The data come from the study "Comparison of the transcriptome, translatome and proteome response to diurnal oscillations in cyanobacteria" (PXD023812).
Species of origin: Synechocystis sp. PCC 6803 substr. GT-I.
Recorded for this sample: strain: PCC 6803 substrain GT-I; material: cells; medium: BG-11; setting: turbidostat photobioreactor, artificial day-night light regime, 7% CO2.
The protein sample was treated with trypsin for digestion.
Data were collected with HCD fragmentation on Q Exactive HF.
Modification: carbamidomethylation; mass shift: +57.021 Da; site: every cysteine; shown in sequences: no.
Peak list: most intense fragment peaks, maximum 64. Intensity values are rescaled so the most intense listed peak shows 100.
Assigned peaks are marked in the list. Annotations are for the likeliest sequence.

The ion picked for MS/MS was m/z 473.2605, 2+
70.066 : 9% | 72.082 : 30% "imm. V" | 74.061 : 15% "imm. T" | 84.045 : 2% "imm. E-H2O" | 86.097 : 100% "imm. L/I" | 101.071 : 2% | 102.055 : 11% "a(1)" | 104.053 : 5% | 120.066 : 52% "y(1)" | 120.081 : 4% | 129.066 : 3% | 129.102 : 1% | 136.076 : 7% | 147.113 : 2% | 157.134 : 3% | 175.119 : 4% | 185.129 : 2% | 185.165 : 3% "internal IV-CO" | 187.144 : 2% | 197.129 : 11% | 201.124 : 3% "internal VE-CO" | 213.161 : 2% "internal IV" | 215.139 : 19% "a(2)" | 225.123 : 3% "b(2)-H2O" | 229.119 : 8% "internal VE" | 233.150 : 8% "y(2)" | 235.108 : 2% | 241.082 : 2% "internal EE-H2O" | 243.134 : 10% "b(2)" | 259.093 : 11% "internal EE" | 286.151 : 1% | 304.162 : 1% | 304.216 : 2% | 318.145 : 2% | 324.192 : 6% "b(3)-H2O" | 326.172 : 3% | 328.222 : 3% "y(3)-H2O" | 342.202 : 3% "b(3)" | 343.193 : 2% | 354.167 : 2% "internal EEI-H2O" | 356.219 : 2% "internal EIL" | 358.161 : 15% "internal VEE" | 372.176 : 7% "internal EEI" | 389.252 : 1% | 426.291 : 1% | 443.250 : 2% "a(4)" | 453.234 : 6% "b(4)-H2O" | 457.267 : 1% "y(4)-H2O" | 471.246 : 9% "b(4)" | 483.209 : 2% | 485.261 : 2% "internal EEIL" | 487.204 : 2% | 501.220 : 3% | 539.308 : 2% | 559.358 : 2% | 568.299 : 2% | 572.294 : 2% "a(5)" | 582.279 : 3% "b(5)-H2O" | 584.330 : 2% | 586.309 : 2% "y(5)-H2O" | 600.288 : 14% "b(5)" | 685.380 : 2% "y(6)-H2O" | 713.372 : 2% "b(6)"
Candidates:
1. EIVEEILT (99%)
Mods: none
Calculated monoisotopic mass: 944.5066 Da
Precursor mass error: -0.2 ppm
Matched intensity: 81%
Backbone bonds with an ion: 6 of 7
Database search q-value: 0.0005
From protein: ParA family chromosome partitioning protein (sll6036, Q6YRW8)
Species: Synechocystis sp.
Stretches of unproven order: E1-I2